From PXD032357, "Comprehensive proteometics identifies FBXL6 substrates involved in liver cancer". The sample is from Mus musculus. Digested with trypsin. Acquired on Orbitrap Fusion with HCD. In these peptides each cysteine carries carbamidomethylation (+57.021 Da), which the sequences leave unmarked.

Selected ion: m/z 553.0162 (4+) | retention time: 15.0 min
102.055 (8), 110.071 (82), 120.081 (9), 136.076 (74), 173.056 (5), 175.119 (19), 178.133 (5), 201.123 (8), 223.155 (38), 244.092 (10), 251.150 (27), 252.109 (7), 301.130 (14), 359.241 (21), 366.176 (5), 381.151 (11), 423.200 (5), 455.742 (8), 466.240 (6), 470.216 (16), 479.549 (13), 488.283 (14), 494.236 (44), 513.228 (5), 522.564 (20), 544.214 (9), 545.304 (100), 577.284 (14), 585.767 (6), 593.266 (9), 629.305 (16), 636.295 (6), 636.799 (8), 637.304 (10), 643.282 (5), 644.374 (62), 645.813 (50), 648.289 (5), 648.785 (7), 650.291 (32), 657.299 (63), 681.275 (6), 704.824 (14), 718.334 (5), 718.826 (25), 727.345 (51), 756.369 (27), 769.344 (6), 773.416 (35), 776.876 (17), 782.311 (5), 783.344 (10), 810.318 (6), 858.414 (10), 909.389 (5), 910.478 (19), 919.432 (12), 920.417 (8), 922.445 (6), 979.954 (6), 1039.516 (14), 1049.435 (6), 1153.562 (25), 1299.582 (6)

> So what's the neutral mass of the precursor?
2208.036 Da, calculated as (m/z − 1.00728) × 4.

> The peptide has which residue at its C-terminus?
It is arginine (R).

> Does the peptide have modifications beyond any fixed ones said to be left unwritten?
No, there is none to report.

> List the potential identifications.
HIDGAYVYHNEHEVGEAIR (firm)

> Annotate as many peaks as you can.
102.055 E immonium; 110.071 H immonium; 136.076 Y immonium; 173.056 internal DG; 175.119 y1; 223.155 a2; 244.092 internal NE; 251.150 b2; 252.109 internal HN; 301.130 internal YH; 359.241 y3; 366.176 b3; 381.151 internal HNE; 423.200 b4; 455.742 y8^2+; 466.240 a5; 479.549 b12^3+; 488.283 y4; 494.236 b5; 522.564 b13^3+; 544.214 internal YHNE; 545.304 y5; 577.284 y10^2+; 585.767 b10^2+; 629.305 a6; 637.304 y11-NH3^2+; 644.374 y6; 645.813 y11^2+; 650.291 b11^2+; 657.299 b6; 718.334 y12-H2O^2+; 718.826 b12^2+; 727.345 y12^2+; 756.369 b7; 773.416 y7; 776.876 y13^2+; 783.344 b13^2+; 858.414 y14^2+; 910.478 y8; 919.432 b8; 922.445 y16^2+; 979.954 y17^2+; 1039.516 y9; 1153.562 y10; 1299.582 b11

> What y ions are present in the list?
y1, y3, y4, y5, y6, y7, y8, y9, y10, y11, y12, y13, y14, y16 and y17.

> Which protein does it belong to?
Aldo-keto reductase family 1 member D1 (Akr1d1, Q8VCX1), residues 50 to 68.